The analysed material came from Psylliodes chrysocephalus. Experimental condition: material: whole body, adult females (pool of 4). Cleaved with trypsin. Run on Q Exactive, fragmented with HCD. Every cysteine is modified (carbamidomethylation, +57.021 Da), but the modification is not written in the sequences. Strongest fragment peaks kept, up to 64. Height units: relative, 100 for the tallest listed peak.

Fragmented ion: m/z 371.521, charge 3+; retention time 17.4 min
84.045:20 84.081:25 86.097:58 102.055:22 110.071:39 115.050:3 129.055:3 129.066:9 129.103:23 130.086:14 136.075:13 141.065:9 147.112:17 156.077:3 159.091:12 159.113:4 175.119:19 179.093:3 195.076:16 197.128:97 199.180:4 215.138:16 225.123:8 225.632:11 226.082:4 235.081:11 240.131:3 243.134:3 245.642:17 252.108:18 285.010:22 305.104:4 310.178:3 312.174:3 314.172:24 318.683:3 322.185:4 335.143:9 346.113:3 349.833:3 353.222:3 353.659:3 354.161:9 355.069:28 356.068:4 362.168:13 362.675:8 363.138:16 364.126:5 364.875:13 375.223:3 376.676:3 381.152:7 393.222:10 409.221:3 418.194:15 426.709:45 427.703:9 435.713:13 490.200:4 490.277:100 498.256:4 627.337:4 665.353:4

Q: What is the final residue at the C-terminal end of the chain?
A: Arginine (R)

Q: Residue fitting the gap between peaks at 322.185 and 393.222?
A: Here the gap is 71.037, a match for alanine (A) with its residue mass of 71.037.

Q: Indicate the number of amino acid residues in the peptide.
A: 9 amino acid residues.

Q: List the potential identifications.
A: ELENHPAFR
Confidence in the match: confident, 99%

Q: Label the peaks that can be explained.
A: 175.119 (y1); 322.185 (y2); 393.222 (y3); 490.277 (y4); 245.642 (y4(2+)); 627.337 (y5); 314.172 (y5(2+)); 435.713 (y7(2+)); 243.134 (b2); 362.675 (y6-NH3(2+)); 426.709 (y7-H2O(2+)); 225.123 (b2-H2O); 354.161 (b3-H2O); 102.055 (a1); 215.138 (a2); 252.108 (internal-NH); 363.138 (internal-ENH-H2O); 381.152 (internal-ENH); 84.045 (imm E-H2O); 86.097 (imm L/I); 110.071 (imm H)

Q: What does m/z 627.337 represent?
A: m/z 627.337 is assigned as y5, that is, the last 5 residues (HPAFR), charge 1+.

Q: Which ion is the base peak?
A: The peak at m/z 490.277 is the ion y4, which here means the last 4 residues (PAFR), charge 1+.

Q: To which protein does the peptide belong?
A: maleylacetoacetate isomerase (PSYICH_LOCUS11012, A0A9P0D2C6), residues 202 to 210.